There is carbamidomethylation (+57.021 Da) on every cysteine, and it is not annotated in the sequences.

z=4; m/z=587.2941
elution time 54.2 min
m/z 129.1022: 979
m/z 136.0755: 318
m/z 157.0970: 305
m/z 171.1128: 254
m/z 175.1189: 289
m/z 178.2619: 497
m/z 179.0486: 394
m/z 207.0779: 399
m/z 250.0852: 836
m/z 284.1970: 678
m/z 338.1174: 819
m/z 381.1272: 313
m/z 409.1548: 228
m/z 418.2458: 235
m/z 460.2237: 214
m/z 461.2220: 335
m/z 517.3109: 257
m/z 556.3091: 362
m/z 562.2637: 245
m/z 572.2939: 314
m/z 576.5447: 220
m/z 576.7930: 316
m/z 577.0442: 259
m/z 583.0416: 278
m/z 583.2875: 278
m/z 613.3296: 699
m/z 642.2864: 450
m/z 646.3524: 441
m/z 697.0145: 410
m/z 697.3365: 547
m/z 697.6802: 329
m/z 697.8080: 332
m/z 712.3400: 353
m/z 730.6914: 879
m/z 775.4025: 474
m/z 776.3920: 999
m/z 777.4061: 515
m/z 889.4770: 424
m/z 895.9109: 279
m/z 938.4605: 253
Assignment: (carb)-LTGIKHELQANCYEEVKDR (prob. 80%); or LTGIK(carb)HELQANCYEEVKDR (prob. 5%); or anything else (prob. 15%)
From protein: Cofilin-1 (Cfl1, P18760); Residues: 128-146; Organism: Mus musculus; Observed mass: 2345.147 Da
Assigned peaks, assuming the first: 175.1189 -> y1, 418.2458 -> y3, 517.3109 -> y4, 646.3524 -> y5, 775.4025 -> y6, 938.4605 -> y7, 642.2864 -> y10²⁺, 895.9109 -> y14²⁺, 697.0145 -> y17³⁺, 730.6914 -> y18³⁺, 157.0970 -> b1, 461.2220 -> y7-NH3²⁺, 697.8080 -> y11-NH3²⁺, 129.1022 -> a1, 583.0416 -> p-NH3⁴⁺, 136.0755 -> imm. Y, 583.2875 -> p-NH3⁴⁺ isotope

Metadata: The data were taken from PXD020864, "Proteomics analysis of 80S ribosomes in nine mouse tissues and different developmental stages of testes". Species: Mus musculus. Sample conditions: material: brain; time: adult; extract: 80S ribosome (monosome) proteins. Proteins were cut into peptides with trypsin. The fragmentation method was HCD, and the measurements were made on Orbitrap Fusion Lumos.